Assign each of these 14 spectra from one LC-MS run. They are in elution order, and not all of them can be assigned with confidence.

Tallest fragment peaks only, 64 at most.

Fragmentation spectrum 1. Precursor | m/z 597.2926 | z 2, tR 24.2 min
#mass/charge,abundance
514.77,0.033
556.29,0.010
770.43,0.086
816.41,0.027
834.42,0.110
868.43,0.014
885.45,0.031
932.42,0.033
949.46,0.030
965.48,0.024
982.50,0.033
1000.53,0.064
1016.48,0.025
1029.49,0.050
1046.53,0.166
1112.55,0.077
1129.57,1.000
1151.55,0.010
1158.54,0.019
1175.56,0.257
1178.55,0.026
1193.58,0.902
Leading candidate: FPDQEVRRM(+15.99)
Probability correct: 90%
Also possible: nothing close
PTMs: oxidation on M9; Precursor error: +4.0 ppm; Share of listed intensity explained: 44%
Interpreted peaks: 514.77 -> b8++, 770.43 -> y6-CH4SO+, 816.41 -> y6-H2O+, 834.42 -> y6+, 885.45 -> y7-CH4SO+, 932.42 -> y7-NH3+, 949.46 -> y7+, 982.50 -> y8-CH4SO+, 1029.49 -> y8-NH3+, 1193.58 -> precursor+

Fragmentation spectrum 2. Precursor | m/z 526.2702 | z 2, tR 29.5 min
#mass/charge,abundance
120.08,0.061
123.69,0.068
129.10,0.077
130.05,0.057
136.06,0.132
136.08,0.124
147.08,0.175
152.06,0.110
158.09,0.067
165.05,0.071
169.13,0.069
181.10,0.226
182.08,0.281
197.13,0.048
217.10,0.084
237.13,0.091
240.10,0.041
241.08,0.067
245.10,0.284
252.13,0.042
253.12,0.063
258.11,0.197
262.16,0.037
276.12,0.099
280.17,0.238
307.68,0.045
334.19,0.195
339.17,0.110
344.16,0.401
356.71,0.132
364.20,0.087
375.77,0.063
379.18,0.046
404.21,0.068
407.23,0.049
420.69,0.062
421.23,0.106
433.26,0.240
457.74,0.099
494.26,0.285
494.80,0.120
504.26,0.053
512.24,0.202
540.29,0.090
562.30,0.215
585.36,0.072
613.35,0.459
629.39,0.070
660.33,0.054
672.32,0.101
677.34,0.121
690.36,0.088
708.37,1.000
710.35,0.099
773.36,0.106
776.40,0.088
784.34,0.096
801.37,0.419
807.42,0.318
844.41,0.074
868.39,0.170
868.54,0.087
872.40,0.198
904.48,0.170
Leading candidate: M(+15.99)PVPVHVEQ
Probability correct: 99%
Also possible: nothing close
PTMs: oxidation on M1; Precursor error: +8.6 ppm; Share of listed intensity explained: 49%
Interpreted peaks: 130.05 -> y1-NH3+, 147.08 -> y1+, 181.10 -> b2-CH4SO+, 217.10 -> a2+, 245.10 -> b2+, 258.11 -> y2-H2O+, 276.12 -> y2+, 280.17 -> b3-CH4SO+, 334.19 -> int. PVH, 339.17 -> b6++, 344.16 -> b3+, 433.26 -> int. VPVH, 512.24 -> y4+, 540.29 -> b5+, 613.35 -> b6-CH4SO+, 677.34 -> b6+, 690.36 -> y6-H2O+, 708.37 -> y6+, 776.40 -> b7+, 904.48 -> y8+

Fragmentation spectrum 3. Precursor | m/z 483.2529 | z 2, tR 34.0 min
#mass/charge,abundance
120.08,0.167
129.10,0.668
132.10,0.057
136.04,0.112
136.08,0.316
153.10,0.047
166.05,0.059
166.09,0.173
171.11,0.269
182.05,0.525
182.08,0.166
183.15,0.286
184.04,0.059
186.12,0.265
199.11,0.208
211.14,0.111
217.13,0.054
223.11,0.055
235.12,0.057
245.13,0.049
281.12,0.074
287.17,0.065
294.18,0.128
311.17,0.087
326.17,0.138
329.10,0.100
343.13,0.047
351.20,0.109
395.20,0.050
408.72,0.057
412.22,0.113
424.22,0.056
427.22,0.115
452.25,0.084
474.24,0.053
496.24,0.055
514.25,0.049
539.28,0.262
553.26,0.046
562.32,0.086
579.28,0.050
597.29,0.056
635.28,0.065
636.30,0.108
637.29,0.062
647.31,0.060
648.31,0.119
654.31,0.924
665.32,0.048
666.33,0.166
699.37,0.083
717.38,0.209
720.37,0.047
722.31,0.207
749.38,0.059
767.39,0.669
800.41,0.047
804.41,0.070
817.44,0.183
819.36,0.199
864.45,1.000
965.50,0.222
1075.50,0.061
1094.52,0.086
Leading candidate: TPIDSTGKF
Probability correct: 99%
Also possible: nothing close
PTMs: none; Precursor error: +4.8 ppm; Share of listed intensity explained: 54%
Interpreted peaks: 166.09 -> y1+, 171.11 -> a2+, 183.15 -> int. PI-CO, 186.12 -> int. GK, 199.11 -> b2+, 211.14 -> int. PI, 287.17 -> int. TGK, 294.18 -> y2+, 326.17 -> int. PID, 351.20 -> y3+, 424.22 -> y8-NH3++, 427.22 -> b4+, 452.25 -> y4+, 496.24 -> b5-H2O+, 514.25 -> b5+, 539.28 -> y5+, 597.29 -> b6-H2O+, 636.30 -> y6-H2O+, 637.29 -> y6-NH3+, 654.31 -> y6+, 749.38 -> y7-H2O+, 767.39 -> y7+, 800.41 -> b8+, 864.45 -> y8+, 965.50 -> precursor+

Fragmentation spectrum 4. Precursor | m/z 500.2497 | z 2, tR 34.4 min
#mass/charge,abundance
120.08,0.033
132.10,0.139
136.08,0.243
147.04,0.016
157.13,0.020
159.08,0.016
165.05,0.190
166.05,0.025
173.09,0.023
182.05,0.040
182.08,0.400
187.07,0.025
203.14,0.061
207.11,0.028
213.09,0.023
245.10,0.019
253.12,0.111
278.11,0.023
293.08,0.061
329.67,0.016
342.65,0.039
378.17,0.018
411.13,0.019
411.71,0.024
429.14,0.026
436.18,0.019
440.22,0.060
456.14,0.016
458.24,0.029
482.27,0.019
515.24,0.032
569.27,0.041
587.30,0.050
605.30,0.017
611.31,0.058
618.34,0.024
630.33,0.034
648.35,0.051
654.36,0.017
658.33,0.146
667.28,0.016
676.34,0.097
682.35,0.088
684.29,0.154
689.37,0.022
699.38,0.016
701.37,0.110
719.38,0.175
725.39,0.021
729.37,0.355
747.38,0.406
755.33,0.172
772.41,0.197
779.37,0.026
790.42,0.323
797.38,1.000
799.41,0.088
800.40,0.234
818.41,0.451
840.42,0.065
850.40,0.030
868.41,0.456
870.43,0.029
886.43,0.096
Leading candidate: EATRFAAAY
Probability correct: 99%
Also possible: nothing close
PTMs: none; Precursor error: +2.7 ppm; Share of listed intensity explained: 47%
Interpreted peaks: 120.08 -> F immonium, 136.08 -> Y immonium, 173.09 -> a2+, 182.08 -> y1+, 253.12 -> y2+, 329.67 -> b6-H2O++, 440.22 -> b4-H2O+, 458.24 -> b4+, 605.30 -> b5+, 648.35 -> a6+, 658.33 -> b6-H2O+, 676.34 -> b6+, 719.38 -> a7+, 729.37 -> b7-H2O+, 747.38 -> b7+, 790.42 -> a8+, 799.41 -> y7+, 800.40 -> b8-H2O+, 818.41 -> b8+

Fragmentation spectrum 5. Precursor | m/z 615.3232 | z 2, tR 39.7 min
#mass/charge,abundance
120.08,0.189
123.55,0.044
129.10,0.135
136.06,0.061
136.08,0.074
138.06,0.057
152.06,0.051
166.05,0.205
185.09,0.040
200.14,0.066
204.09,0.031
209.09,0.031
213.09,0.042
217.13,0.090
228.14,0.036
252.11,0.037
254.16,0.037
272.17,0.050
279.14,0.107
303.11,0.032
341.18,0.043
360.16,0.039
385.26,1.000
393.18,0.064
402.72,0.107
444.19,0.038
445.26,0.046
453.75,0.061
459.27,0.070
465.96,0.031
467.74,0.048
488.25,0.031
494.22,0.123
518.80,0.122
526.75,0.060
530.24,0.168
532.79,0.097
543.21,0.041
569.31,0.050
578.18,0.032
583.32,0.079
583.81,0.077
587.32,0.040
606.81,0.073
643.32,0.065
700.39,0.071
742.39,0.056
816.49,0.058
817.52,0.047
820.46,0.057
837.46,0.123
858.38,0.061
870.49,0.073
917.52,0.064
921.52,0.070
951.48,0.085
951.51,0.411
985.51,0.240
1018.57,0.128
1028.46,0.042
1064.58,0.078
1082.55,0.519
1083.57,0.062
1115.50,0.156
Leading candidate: FPDKVLHNIM(+15.99)
Probability correct: 99%
Also possible: nothing close
PTMs: oxidation on M10; Precursor error: +3.6 ppm; Share of listed intensity explained: 45%
Interpreted peaks: 120.08 -> F immonium, 166.05 -> y1+, 185.09 -> int. PD-CO, 200.14 -> int. NI-CO, 213.09 -> int. PD, 217.13 -> a2+, 228.14 -> int. NI, 252.11 -> int. HN, 279.14 -> y2+, 341.18 -> int. PDK, 360.16 -> b3+, 393.18 -> y3+, 467.74 -> b8-NH3++, 488.25 -> b4+, 530.24 -> y4+, 532.79 -> b9++, 569.31 -> b5-H2O+, 583.32 -> precursor-CH4SO++, 587.32 -> b5+, 606.81 -> precursor-NH3++, 643.32 -> y5+, 700.39 -> b6+, 742.39 -> y6+, 837.46 -> b7+, 870.49 -> y7+, 921.52 -> y8-CH4SO+, 951.51 -> b8+, 985.51 -> y8+, 1018.57 -> y9-CH4SO+, 1064.58 -> b9+

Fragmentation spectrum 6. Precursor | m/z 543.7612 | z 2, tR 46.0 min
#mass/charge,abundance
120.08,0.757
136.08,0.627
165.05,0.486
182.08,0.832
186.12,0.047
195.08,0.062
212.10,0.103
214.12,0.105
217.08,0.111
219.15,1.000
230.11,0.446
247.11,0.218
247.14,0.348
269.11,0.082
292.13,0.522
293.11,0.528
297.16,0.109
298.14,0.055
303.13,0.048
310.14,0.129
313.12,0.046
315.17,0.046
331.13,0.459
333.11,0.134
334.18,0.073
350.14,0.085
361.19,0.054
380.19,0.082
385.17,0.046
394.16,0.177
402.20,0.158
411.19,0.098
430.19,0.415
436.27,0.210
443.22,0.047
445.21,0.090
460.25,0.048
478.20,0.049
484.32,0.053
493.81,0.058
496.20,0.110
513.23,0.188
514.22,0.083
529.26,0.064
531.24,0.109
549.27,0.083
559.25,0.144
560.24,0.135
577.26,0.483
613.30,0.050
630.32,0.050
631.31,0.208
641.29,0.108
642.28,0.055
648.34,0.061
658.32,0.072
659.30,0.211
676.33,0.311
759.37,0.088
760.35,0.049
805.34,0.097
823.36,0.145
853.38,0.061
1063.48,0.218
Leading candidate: FVSENVTQY
Probability correct: 99%
Also possible: nothing close
PTMs: none; Precursor error: +4.5 ppm; Share of listed intensity explained: 65%
Interpreted peaks: 136.08 -> Y immonium, 182.08 -> y1+, 186.12 -> int. NV-CO, 212.10 -> int. TQ-H2O, 214.12 -> int. NV, 217.08 -> int. SE, 219.15 -> a2+, 230.11 -> int. TQ, 247.14 -> b2+, 292.13 -> y2-H2O+, 293.11 -> y2-NH3+, 297.16 -> int. NVT-H2O, 310.14 -> y2+, 313.12 -> int. SEN-H2O, 315.17 -> int. NVT, 331.13 -> int. SEN, 334.18 -> b3+, 394.16 -> y3-NH3+, 411.19 -> y3+, 430.19 -> int. VSEN, 443.22 -> int. NVTQ, 445.21 -> b4-H2O+, 549.27 -> a5+, 559.25 -> b5-H2O+, 560.24 -> b5-NH3+, 577.26 -> b5+, 648.34 -> a6+, 658.32 -> b6-H2O+, 659.30 -> b6-NH3+, 676.33 -> b6+, 759.37 -> b7-H2O+, 760.35 -> b7-NH3+

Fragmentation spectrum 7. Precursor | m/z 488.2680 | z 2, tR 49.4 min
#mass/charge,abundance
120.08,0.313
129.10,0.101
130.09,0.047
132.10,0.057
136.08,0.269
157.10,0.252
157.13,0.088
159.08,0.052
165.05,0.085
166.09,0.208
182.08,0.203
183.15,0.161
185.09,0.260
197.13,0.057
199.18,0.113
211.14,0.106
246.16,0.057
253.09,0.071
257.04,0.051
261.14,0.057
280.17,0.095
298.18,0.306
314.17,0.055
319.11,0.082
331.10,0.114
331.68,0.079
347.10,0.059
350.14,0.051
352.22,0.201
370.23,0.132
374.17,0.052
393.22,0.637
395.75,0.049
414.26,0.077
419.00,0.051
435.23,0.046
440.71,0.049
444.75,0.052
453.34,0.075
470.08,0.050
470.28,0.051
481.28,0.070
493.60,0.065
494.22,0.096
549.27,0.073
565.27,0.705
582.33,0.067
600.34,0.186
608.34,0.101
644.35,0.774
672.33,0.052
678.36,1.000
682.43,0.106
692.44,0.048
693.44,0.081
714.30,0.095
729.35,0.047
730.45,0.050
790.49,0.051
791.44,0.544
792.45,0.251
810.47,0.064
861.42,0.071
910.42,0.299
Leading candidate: SPLLGDARF
Probability correct: 99%
Also possible: nothing close
PTMs: none; Precursor error: +3.0 ppm; Share of listed intensity explained: 44%
Interpreted peaks: 157.10 -> a2+, 166.09 -> y1+, 183.15 -> int. PL-CO, 185.09 -> b2+, 211.14 -> int. PL, 280.17 -> b3-H2O+, 298.18 -> b3+, 393.22 -> y3+, 444.75 -> y8++, 565.27 -> y5+, 678.36 -> y6+, 791.44 -> y7+

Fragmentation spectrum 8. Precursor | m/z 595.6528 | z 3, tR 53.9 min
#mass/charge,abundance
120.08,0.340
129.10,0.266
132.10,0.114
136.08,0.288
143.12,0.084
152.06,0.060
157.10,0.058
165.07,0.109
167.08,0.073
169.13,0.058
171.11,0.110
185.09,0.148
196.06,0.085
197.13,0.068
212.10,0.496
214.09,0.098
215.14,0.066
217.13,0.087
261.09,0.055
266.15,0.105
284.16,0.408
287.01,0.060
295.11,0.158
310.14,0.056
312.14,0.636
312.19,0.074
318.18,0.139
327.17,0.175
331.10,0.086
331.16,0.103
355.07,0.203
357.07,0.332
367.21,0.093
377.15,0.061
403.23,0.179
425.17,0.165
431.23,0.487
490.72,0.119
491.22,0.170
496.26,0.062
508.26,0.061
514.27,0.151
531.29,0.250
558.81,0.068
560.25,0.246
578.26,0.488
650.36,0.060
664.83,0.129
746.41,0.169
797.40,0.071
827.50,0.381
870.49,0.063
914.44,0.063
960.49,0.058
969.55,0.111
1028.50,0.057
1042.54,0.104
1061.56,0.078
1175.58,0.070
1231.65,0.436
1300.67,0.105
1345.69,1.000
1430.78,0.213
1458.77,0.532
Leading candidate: VAFVKHSTVFDNLPNP
Probability correct: 99%
Also possible: nothing close
PTMs: none; Precursor error: +6.1 ppm; Share of listed intensity explained: 32%
Interpreted peaks: 143.12 -> a2+, 171.11 -> b2+, 212.10 -> y2-H2O+, 310.14 -> y3-NH3+, 318.18 -> b3+, 327.17 -> y3+, 377.15 -> int. FDN, 558.81 -> b10++, 664.83 -> b12-NH3++, 870.49 -> b8+, 969.55 -> b9+, 1231.65 -> b11+, 1345.69 -> b12+, 1430.78 -> a13+, 1458.77 -> b13+

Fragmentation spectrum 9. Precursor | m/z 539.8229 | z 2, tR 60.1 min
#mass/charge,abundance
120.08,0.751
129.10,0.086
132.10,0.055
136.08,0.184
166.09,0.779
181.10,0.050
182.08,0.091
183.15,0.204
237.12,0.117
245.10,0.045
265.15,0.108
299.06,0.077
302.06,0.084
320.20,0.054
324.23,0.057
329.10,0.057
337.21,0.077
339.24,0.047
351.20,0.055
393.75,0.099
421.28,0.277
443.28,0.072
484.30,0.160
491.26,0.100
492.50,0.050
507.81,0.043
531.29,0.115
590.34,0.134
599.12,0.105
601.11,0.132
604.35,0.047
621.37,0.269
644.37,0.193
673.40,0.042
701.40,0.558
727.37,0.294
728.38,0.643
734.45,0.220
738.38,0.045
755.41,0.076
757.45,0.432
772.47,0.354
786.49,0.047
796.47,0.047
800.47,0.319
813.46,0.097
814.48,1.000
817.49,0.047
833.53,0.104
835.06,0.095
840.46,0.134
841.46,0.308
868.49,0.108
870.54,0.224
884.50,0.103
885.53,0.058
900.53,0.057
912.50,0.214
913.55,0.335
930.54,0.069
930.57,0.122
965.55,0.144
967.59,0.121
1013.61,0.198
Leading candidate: IPLKASGFVF
Probability correct: 99%
Also possible: nothing close
PTMs: none; Precursor error: +8.3 ppm; Share of listed intensity explained: 26%
Interpreted peaks: 166.09 -> y1+, 183.15 -> a2+, 265.15 -> y2+, 324.23 -> b3+, 339.24 -> int. PLK, 738.38 -> y7-NH3+, 755.41 -> y7+, 786.49 -> a8+, 796.47 -> b8-H2O+, 814.48 -> b8+, 868.49 -> y8+, 913.55 -> b9+, 965.55 -> y9+

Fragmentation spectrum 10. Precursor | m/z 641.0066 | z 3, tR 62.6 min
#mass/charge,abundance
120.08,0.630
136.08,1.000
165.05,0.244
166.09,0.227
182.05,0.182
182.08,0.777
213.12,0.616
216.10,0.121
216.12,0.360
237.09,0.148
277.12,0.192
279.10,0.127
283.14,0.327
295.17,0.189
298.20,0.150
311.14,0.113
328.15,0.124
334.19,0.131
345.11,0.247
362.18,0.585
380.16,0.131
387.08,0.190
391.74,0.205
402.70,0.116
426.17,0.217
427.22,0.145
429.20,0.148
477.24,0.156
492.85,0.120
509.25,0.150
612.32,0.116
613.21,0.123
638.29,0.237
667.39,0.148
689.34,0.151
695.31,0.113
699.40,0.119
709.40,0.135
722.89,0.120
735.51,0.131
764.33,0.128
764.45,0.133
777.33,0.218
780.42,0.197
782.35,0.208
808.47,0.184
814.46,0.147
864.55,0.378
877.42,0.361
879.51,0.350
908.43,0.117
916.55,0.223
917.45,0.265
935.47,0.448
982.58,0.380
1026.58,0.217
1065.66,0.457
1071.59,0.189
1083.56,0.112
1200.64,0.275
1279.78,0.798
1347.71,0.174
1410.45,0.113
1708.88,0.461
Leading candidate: (-17.03)-QLHFEGSLFAVDRPKPP
Probability correct: 99%
Also possible: nothing close
PTMs: cyclisation to pyroglutamate on the N-terminus; Precursor error: +4.5 ppm; Share of listed intensity explained: 30%
Interpreted peaks: 120.08 -> F immonium, 213.12 -> y2+, 311.14 -> b5-NH3++, 334.19 -> a3+, 362.18 -> b3+, 509.25 -> b4+, 638.29 -> b5+, 695.31 -> b6+, 709.40 -> y6+, 764.33 -> b7-H2O+, 780.42 -> y14++, 782.35 -> b7+, 808.47 -> y7+, 877.42 -> b8-H2O+, 879.51 -> y8+, 1026.58 -> y9+, 1708.88 -> b15+

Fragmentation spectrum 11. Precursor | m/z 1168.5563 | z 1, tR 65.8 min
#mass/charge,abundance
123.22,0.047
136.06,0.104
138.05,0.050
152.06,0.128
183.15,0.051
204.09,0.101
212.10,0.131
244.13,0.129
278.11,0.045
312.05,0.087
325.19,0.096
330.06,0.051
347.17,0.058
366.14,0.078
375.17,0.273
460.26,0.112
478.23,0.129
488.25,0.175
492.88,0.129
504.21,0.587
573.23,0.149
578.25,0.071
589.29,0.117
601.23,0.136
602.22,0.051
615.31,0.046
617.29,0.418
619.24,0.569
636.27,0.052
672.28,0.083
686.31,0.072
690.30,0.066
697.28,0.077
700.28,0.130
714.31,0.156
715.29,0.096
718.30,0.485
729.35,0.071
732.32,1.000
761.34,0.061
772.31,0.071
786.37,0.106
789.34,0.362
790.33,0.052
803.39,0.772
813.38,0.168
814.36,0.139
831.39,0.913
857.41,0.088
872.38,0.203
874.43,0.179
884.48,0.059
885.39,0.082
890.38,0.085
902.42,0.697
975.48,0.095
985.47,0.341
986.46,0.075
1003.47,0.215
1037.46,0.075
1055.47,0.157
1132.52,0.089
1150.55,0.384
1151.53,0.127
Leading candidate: LPNYEDVATF
Probability correct: 99%
Also possible: nothing close
PTMs: none; Precursor error: +3.6 ppm; Share of listed intensity explained: 71%
Interpreted peaks: 183.15 -> a2+, 212.10 -> int. PN, 278.11 -> int. NY, 325.19 -> b3+, 375.17 -> int. PNY, 460.26 -> a4+, 488.25 -> b4+, 504.21 -> int. PNYE, 589.29 -> a5+, 617.29 -> b5+, 619.24 -> int. PNYED, 714.31 -> b6-H2O+, 715.29 -> b6-NH3+, 718.30 -> int. PNYEDV, 732.32 -> b6+, 803.39 -> a7+, 813.38 -> b7-H2O+, 814.36 -> b7-NH3+, 831.39 -> b7+, 874.43 -> a8+, 902.42 -> b8+, 975.48 -> a9+, 985.47 -> b9-H2O+, 1003.47 -> b9+, 1037.46 -> y9-H2O+, 1055.47 -> y9+, 1150.55 -> precursor-H2O+, 1151.53 -> precursor-NH3+

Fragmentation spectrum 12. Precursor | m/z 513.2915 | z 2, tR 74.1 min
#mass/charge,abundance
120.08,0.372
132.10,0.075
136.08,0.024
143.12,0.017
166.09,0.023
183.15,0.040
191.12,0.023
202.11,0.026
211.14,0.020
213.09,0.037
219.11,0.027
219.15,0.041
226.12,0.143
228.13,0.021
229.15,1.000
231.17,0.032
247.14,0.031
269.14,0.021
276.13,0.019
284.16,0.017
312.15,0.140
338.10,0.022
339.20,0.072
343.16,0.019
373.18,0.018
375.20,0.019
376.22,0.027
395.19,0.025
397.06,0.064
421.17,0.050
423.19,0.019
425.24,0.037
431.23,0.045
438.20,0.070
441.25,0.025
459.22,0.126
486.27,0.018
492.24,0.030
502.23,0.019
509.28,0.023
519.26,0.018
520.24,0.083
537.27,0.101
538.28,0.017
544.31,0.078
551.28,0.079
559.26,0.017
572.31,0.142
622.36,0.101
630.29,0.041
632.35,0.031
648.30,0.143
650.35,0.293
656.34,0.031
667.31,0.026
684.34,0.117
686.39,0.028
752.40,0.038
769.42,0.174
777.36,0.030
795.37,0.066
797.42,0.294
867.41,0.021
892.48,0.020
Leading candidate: LPQPDVFPL
Probability correct: 99%
Also possible: nothing close
PTMs: none; Precursor error: +8.9 ppm; Share of listed intensity explained: 64%
Interpreted peaks: 132.10 -> y1+, 183.15 -> a2+, 211.14 -> b2+, 213.09 -> int. PD, 219.15 -> int. VF-CO, 226.12 -> int. PQ, 229.15 -> y2+, 247.14 -> int. VF, 312.15 -> int. PDV, 339.20 -> b3+, 376.22 -> y3+, 438.20 -> int. PQPD, 459.22 -> int. PDVF, 537.27 -> int. PQPDV, 551.28 -> b5+, 572.31 -> y5-H2O+, 622.36 -> a6+, 650.35 -> b6+, 684.34 -> int. PQPDVF, 769.42 -> a7+, 797.42 -> b7+

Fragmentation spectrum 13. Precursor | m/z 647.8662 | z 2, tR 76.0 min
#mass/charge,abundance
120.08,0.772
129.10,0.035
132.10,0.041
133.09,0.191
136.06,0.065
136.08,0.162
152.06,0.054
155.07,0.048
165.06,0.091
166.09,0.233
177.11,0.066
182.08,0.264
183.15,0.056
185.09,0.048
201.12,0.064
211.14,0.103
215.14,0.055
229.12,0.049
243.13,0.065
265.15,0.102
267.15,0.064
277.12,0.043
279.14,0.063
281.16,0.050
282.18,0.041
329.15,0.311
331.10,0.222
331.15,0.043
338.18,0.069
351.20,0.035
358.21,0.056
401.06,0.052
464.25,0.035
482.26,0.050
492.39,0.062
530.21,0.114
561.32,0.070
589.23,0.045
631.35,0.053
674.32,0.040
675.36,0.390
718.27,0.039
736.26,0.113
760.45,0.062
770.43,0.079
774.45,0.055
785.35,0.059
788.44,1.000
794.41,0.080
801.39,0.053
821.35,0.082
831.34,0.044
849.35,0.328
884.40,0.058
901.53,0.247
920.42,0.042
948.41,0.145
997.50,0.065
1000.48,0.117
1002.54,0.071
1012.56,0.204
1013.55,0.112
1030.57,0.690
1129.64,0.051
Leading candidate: HPNLVNLIEVF
Probability correct: 50%
Also possible: HPNLVNLLEVF 50%
Mass alone cannot separate the I and L versions.
Interpreted peaks for the first candidate: 166.09 -> y1+, 201.12 -> int. EV-CO, 215.14 -> int. IE-CO, 229.12 -> int. EV, 243.13 -> int. IE, 265.15 -> y2+, 281.16 -> b5++, 331.15 -> b3-H2O+, 338.18 -> b6++, 561.32 -> b5+, 675.36 -> b6+, 760.45 -> a7+, 770.43 -> b7-H2O+, 788.44 -> b7+, 901.53 -> b8+, 1012.56 -> b9-H2O+, 1013.55 -> b9-NH3+, 1030.57 -> b9+, 1129.64 -> b10+

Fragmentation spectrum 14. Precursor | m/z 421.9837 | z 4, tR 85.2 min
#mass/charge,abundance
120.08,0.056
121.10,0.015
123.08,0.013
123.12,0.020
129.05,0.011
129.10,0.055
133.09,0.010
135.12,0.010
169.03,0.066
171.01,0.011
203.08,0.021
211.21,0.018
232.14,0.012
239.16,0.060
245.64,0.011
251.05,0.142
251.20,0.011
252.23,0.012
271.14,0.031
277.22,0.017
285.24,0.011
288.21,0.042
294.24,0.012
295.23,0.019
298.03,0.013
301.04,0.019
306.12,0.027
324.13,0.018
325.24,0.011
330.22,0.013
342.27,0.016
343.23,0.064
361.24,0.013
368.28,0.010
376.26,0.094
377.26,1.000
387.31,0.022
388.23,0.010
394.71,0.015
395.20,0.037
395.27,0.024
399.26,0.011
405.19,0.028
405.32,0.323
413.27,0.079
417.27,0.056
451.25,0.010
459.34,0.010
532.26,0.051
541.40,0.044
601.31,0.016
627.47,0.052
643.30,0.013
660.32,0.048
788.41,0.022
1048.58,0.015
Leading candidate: EGHVLTFLKQHYGR
Probability correct: 90%
Also possible: nothing close
PTMs: none; Precursor error: +12.5 ppm; Share of listed intensity explained: 10%
Interpreted peaks: 232.14 -> y2+, 306.12 -> b3-H2O+, 324.13 -> b3+, 394.71 -> y6++, 395.20 -> y3+, 405.19 -> b4-H2O+, 451.25 -> y7++, 532.26 -> y4+, 643.30 -> y5-NH3+, 660.32 -> y5+, 788.41 -> y6+, 1048.58 -> y8+

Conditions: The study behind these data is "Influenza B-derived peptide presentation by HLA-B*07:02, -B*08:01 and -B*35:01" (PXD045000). The sample was prepared from Homo sapiens. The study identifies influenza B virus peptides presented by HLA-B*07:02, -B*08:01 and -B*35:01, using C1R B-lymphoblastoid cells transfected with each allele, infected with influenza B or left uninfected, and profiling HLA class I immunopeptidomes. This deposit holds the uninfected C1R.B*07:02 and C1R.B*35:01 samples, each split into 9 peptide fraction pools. The sample: strain: C1R.B*35:01; material: B-lymphoblastoid cells; genotype: transfected with HLA-B*35:01; treatment: uninfected; extract: HLA class I peptides immunopurified with W6/32 antibody; fraction: pool 3. The samples were not digested with a protease. The peptides were measured on Q Exactive.